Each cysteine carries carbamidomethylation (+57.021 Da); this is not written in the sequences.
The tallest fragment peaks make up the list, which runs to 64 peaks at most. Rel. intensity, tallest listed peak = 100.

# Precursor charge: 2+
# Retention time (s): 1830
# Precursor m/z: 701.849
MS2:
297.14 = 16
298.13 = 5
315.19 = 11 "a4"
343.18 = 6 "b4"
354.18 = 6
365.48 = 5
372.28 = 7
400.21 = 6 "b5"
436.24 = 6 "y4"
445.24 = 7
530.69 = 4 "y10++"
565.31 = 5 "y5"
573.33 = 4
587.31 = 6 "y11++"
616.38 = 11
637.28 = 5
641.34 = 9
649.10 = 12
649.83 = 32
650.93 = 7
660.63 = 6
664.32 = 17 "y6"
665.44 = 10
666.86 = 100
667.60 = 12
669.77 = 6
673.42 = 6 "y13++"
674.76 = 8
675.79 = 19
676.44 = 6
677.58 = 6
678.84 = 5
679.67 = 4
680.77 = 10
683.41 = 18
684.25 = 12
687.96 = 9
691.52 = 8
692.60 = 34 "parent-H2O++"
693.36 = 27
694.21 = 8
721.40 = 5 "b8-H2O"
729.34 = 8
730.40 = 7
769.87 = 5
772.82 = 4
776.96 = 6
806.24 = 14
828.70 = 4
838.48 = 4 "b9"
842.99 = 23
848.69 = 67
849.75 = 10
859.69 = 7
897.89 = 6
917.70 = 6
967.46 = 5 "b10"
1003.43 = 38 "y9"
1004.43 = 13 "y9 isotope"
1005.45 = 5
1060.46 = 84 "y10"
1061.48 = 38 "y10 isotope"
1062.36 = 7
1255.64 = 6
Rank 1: GDGIGPEIVEASMK (confident, 99%)
Molecular formula: C59H99N15O22S | Monoisotopic mass: 1401.6810 Da | Matched intensity: 33% | Observed mass: 1401.683 Da | Order not shown by the fragments: D2-G3, P6-I8, A11-K14

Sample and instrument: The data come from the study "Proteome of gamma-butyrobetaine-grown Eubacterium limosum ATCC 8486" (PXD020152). In terms of species, the sample is from Eubacterium limosum. Experimental condition: strain: ATCC 8486; genome: CP019962.1; material: cells; treatment: gamma-butyrobetaine as growth substrate; dose: 50 mM; medium: defined anaerobic low salt medium. Digested with trypsin. Instrument of acquisition: Orbitrap Fusion. Fragment tolerance: 0.5 m/z.